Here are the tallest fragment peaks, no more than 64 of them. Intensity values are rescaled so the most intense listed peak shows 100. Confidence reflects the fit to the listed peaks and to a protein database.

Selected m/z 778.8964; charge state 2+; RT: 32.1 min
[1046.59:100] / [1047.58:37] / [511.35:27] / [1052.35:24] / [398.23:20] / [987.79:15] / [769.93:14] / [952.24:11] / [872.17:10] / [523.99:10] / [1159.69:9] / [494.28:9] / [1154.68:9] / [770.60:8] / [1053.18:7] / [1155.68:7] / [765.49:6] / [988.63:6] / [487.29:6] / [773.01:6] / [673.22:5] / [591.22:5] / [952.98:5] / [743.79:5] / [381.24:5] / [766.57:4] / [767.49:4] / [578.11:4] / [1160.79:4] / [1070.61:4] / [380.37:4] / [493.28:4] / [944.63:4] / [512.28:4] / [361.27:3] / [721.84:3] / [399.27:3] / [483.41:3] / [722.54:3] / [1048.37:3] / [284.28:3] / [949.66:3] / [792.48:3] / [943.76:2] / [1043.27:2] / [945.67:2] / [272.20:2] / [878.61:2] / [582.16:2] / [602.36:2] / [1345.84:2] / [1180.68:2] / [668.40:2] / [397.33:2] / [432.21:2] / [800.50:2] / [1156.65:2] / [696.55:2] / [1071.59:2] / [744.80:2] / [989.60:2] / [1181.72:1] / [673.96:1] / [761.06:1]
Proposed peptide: NPWIPAIYDSPQR, 0.99
Chemical formula: C72H105N19O20 | Error: -0.1 ppm | Share of listed intensity explained: 62% | Measured neutral mass: 1555.778 Da | Order not shown by the fragments: P2-W3, S10-R13
Assigned peaks: 380.37 b3-H2O, 381.24 b3-NH3, 398.23 b3, 399.27 b3 isotope, 483.41 a4, 487.29 y4, 493.28 b4-H2O, 494.28 b4-NH3, 511.35 b4, 512.28 b4 isotope, 523.99 y9++, 591.22 b5-NH3, 602.36 y5, 721.84 y12++, 765.49 y6, 769.93 precursor-H2O++, 792.48 b7, 878.61 y7, 949.66 y8, 1046.59 y9, 1047.58 y9 isotope, 1070.61 b9, 1071.59 b9 isotope, 1159.69 y10, 1160.79 y10 isotope

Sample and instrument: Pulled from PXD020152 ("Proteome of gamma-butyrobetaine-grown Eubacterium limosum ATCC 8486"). This sample is of Eubacterium limosum origin. Sample details: strain: ATCC 8486; genome: CP019962.1; material: cells; treatment: gamma-butyrobetaine as growth substrate; dose: 50 mM; medium: defined anaerobic low salt medium. The peptides come from proteins digested with trypsin. The spectra were recorded on Orbitrap Fusion. Low-resolution MS/MS; allow 0.5 m/z on fragment masses.